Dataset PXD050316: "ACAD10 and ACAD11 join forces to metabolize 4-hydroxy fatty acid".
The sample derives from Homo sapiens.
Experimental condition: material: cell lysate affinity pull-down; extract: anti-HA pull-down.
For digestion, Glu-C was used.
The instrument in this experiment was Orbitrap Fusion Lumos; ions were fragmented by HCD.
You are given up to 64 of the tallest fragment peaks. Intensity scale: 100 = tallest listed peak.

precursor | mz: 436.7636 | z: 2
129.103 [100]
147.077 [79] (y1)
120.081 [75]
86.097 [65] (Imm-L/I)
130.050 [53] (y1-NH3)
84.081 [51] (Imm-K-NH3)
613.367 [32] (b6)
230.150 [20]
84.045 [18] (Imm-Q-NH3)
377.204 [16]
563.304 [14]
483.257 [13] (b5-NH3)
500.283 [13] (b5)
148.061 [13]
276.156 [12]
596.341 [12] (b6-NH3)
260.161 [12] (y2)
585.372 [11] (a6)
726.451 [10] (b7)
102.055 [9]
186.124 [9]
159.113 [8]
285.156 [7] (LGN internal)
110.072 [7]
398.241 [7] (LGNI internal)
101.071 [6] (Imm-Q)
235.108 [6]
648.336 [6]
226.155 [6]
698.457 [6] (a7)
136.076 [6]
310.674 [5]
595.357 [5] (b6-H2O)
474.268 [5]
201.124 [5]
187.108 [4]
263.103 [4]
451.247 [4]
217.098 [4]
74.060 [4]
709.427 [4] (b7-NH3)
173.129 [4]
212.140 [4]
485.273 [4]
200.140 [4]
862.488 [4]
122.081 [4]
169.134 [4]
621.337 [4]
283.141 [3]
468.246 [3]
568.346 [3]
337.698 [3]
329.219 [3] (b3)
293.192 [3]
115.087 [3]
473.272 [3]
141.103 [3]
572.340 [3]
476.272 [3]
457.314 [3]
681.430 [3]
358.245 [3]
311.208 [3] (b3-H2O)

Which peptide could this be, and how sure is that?
KSLGNILQ (prob. 99%)